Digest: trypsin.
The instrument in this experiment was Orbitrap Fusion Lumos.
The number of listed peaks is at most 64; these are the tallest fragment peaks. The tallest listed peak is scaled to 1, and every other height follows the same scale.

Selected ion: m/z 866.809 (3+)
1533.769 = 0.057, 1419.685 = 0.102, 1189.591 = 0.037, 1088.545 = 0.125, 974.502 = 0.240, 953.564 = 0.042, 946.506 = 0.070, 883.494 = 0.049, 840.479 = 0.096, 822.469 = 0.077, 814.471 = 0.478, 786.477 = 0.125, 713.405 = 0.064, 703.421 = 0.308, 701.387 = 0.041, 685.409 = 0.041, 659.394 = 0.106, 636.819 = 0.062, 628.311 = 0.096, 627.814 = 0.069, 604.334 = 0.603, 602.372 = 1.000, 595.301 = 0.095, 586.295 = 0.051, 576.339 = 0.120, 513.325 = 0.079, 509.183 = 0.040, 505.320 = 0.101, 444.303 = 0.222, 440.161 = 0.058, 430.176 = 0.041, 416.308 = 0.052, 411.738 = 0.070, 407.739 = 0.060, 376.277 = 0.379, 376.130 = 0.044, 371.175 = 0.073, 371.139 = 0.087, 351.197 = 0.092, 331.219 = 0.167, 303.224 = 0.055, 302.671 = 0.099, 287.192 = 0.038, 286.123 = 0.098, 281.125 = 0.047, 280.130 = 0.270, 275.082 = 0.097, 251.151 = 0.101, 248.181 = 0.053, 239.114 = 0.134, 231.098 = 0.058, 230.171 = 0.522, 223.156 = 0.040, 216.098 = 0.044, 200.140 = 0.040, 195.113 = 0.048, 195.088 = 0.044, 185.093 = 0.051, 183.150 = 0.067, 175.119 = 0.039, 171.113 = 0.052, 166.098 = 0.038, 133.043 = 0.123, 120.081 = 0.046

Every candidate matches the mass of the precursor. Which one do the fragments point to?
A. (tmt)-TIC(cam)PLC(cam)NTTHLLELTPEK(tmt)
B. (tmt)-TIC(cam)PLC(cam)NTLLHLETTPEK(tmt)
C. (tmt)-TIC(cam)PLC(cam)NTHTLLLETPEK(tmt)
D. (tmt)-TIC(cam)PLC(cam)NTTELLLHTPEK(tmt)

Option D.

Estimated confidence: 0.99
Explained peaks:
Imm-C(cam): 133.043
int(NT): 216.098
int(LH-CO): 223.156
cleaved tag: 230.171
int(TE): 231.098
int(HT): 239.114
int(LH): 251.151
int(C(cam)N): 275.082
a1: 303.224
b1: 331.219
int(IC(cam)P): 371.175
int(C(cam)NT): 376.130
y1: 376.277
y5-H2O²⁺: 411.738
a2: 416.308
b2: 444.303
y2: 505.320
a3: 576.339
y3: 602.372
b3: 604.334
y4-H2O: 685.409
b4: 701.387
y4: 703.421
a5: 786.477
b5: 814.471
y5-H2O: 822.469
y5: 840.479
a6: 946.506
y6: 953.564
b6: 974.502
b7: 1088.545
b8: 1189.591
b10: 1419.685